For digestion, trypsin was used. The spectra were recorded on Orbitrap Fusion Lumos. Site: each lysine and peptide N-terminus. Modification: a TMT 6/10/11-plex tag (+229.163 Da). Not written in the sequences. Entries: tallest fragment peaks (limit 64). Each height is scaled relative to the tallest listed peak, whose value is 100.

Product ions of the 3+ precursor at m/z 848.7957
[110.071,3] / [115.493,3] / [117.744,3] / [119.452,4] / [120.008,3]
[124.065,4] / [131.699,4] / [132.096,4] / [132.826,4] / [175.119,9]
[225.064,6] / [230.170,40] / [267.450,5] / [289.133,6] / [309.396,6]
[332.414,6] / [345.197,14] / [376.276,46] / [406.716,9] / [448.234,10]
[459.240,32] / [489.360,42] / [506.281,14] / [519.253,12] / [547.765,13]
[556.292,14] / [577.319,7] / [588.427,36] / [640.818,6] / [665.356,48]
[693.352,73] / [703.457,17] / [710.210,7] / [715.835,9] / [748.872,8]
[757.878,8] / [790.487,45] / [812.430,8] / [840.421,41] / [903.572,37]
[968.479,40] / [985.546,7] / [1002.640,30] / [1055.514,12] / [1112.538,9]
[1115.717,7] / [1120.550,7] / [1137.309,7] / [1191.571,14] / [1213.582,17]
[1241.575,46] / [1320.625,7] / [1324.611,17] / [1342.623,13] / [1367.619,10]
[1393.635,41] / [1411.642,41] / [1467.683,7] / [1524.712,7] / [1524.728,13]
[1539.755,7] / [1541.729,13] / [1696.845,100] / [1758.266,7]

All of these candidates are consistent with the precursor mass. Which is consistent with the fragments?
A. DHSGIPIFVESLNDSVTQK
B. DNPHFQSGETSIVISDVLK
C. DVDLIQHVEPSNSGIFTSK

Option B: DNPHFQSGETSIVISDVLK.

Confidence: 99%
Ions assigned:
376.276 y1 +K
489.360 y2 +L
588.427 y3 +V
703.457 y4 +D
790.487 y5 +S
903.572 y6 +I
1002.640 y7 +V
1115.717 y8 +I
345.197 b1 +D
459.240 b2 +N
556.292 b3 +P
693.352 b4 +H
840.421 b5 +F
968.479 b6 +Q
1055.514 b7 +S
1112.538 b8 +G
1241.575 b9 +E
1342.623 b10 +T
519.253 b7-H2O^2
547.765 b8-H2O^2
1324.611 b10-H2O
1411.642 b11-H2O
1524.728 b12-H2O
665.356 a4
812.430 a5
1213.582 a9
110.071 immonium H
230.170 whole tag